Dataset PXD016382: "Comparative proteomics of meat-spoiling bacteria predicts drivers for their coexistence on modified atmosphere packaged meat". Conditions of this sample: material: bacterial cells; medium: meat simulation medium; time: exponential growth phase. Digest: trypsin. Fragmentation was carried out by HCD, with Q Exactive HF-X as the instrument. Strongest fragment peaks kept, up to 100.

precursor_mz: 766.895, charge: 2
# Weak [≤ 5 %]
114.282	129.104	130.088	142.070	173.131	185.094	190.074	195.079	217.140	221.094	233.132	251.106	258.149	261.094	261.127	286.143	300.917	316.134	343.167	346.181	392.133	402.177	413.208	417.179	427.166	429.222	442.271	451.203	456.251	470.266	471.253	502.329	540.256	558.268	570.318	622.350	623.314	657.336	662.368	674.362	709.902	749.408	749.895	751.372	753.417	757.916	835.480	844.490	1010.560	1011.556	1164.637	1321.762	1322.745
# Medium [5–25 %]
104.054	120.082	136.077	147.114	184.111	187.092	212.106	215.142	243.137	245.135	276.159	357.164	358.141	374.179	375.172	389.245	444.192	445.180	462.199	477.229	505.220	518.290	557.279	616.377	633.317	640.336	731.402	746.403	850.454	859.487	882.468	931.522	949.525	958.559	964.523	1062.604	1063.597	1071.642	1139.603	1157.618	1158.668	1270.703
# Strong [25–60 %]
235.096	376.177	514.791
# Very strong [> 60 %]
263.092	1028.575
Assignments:
1028.575 y9
263.092 b2
235.096 a2
376.177 b3
514.791 y9^2
243.137 internal LE
1157.618 y10
1270.703 y11
374.179 internal MLE
505.220 b4
731.402 y6
616.377 y5
104.054 imm(M)
276.159 y2
147.114 y1
931.522 y8
1139.603 y10-H2O
389.245 y3
215.142 internal LE-CO
245.135 internal ML
640.336 internal PSIDNL
477.229 a4
217.140 internal ML-CO
844.490 y7
258.149 y2-H2O
1011.556 y9-NH3
413.208 internal PSID
456.251 internal IDNL
1010.560 y9-H2O
129.104 y1-H2O
130.088 y1-NH3
502.329 y4
185.094 internal PS
343.167 internal IDN
First choice: MMLEPSIDNLLEK 0.90
Formula: C66H113N15O22S2
Share of listed intensity explained: 57%
Bond coverage: 11 of 12
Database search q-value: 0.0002
Protein: DNA-directed RNA polymerase subunit omega (rpoZ, A0AAW9K9V3)
Location: 1-13
Observed mass: 1531.775 Da
Order not shown by the fragments: none
Probable co-eluting peptide: GLDALLVTSPYNLR [z=2] - b3 286.143, b5 470.266, y5 662.368, y6 749.408, y7 850.454, y8 949.525, y9 1062.604